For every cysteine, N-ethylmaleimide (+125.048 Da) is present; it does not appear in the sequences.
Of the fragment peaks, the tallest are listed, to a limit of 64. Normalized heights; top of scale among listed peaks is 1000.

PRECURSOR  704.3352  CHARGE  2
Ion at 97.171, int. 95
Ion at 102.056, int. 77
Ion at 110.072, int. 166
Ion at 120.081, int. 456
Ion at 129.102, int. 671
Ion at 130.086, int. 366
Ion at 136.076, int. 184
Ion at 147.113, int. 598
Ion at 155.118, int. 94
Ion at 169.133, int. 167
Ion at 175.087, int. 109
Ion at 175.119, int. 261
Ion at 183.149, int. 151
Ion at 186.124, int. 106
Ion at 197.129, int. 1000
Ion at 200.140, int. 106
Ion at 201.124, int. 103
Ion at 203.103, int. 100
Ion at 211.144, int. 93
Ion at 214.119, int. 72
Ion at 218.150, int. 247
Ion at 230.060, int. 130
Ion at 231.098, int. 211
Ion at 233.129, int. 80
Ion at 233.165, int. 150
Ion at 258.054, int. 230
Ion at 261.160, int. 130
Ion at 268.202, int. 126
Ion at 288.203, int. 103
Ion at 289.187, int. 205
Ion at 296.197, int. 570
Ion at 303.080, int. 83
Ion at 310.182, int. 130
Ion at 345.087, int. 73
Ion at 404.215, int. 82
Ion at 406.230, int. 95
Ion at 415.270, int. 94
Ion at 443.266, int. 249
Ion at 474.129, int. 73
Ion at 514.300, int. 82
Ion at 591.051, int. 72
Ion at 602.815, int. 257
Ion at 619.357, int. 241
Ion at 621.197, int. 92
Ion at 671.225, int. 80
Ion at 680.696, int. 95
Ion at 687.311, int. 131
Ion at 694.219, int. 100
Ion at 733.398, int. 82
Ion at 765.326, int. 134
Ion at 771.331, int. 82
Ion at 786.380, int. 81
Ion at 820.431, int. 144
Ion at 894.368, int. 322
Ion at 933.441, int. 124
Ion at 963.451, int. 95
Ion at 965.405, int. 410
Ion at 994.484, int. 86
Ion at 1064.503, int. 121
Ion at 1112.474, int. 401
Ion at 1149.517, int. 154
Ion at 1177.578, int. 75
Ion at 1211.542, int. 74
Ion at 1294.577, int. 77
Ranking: {"[Delta:H(2)C(2)]-IGVFAEDEDTTGK": "80%"}
Interpreted peaks: 197.129 -> b2; 129.102 -> y1-H2O; 147.113 -> y1; 296.197 -> b3; 120.081 -> imm(F); 965.405 -> y9; 1112.474 -> y10; 130.086 -> y1-NH3; 894.368 -> y8; 443.266 -> b4; 169.133 -> a2; 765.326 -> y7; 268.202 -> a3; 186.124 -> y2-H2O; 203.103 -> int TT; 406.230 -> y4; 415.270 -> a4; 514.300 -> b5; 102.056 -> imm(E); 1211.542 -> y11

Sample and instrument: Material from Drosophila melanogaster was analysed. Recorded for this sample: strain: S2R+; material: cells; genotype: control knockdown (lacZ dsRNA). Cleavage enzyme: trypsin. How were the spectra acquired? On Q Exactive Plus, using HCD.